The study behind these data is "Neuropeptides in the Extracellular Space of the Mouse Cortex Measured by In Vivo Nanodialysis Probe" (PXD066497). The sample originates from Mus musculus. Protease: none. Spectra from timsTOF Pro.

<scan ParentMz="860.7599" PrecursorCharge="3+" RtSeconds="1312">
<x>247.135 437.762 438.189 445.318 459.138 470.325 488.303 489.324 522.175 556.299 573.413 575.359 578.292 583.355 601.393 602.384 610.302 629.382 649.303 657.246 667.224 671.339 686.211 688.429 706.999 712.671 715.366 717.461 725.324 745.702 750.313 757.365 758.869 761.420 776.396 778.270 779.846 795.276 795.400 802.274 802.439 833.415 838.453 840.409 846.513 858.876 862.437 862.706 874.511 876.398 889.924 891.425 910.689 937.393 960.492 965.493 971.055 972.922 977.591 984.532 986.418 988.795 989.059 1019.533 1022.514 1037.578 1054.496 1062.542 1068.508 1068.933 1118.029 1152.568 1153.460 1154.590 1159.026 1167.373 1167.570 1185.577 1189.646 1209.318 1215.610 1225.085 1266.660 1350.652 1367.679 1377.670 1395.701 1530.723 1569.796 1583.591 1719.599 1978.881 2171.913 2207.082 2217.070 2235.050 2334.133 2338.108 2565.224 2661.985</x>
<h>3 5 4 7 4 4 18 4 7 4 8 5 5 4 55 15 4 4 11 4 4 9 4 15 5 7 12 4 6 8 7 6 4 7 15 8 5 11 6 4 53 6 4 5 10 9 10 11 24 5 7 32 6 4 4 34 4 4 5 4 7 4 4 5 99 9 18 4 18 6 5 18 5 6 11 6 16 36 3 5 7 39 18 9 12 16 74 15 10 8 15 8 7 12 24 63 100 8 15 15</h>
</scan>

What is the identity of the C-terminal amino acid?
Leucine or isoleucine, symbol L/I.

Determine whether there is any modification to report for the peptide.
No modification to report.

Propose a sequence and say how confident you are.
FVKLISWYDNEYGYSNRVVDL
Probability: 0.99

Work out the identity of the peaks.
437.762 -> b7(2+), 522.175 -> internal YDNE, 583.355 -> y5-H2O, 601.393 -> b5, 649.303 -> y11-NH3(2+), 688.429 -> b6, 802.439 -> y7, 846.513 -> a7, 874.511 -> b7, 889.924 -> b14(2+), 965.493 -> y8, 1022.514 -> y9, 1037.578 -> b8, 1068.508 -> b17(2+), 1118.029 -> b18(2+), 1167.570 -> b19(2+), 1185.577 -> y10, 1225.085 -> b20(2+), 1266.660 -> b10, 1367.679 -> a11, 1377.670 -> b11-H2O, 1395.701 -> b11, 2207.082 -> a18, 2217.070 -> b18-H2O, 2235.050 -> b18, 2334.133 -> b19

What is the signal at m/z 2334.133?
m/z 2334.133 is due to b19, that is, the first 19 residues (FVKLISWYDNEYGYSNRVV), charge 1+.

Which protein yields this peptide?
Glyceraldehyde-3-phosphate dehydrogenase (Gapdh, P16858), residues 305 to 325; number of other genes with the same peptide: 3.

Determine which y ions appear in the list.
y7, y8, y9 and y10.

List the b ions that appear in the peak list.
b5, b6, b7, b8, b10, b11, b14, b17, b18, b19 and b20.